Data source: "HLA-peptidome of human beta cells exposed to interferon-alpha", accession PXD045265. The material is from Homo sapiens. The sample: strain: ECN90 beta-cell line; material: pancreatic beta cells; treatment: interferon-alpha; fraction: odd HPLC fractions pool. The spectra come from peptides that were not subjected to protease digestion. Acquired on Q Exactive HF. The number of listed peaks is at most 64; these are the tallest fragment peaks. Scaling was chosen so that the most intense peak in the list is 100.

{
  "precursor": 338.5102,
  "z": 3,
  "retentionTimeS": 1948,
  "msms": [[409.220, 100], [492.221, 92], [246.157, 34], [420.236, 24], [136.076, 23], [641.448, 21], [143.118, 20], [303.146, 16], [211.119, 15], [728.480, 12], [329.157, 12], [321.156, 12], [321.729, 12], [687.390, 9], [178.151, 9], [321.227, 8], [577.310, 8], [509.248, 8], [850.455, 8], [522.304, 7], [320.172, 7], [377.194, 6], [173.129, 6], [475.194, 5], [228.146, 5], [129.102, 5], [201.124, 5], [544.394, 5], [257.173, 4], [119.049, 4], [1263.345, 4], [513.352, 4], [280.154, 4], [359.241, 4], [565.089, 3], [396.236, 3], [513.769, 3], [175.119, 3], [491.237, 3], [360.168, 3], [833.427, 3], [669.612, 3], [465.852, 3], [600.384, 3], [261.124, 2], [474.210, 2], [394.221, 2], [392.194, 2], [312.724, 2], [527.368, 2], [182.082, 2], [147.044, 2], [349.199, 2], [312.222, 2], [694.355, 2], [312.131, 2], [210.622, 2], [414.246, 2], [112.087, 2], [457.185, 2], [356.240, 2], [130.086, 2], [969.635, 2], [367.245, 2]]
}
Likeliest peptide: YRGDIARY [99%]
PTMs: none; Error: -0.3 ppm; Bonds covered: 6 of 7; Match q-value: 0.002; Protein: Nuclear exosome regulator NRDE2 (NRDE2, Q9H7Z3); Position in protein: 180-187; Neutral mass: 1012.509 Da; Order taken from the database: A6-R7
Identified fragments: 112.087 = Imm-R-NH3, 136.076 = Imm-Y, 182.082 = y1+, 228.146 = int. AR, 303.146 = b2-NH3+, 320.172 = b2+, 321.156 = y2-NH3+, 329.157 = int. RGD, 349.199 = a3+, 360.168 = b3-NH3+, 377.194 = b3+, 392.194 = y3-NH3+, 409.220 = y3+, 474.210 = b4-H2O+, 475.194 = b4-NH3+, 492.221 = b4+, 522.304 = y4+, 694.355 = y6+, 833.427 = y7-NH3+, 850.455 = y7+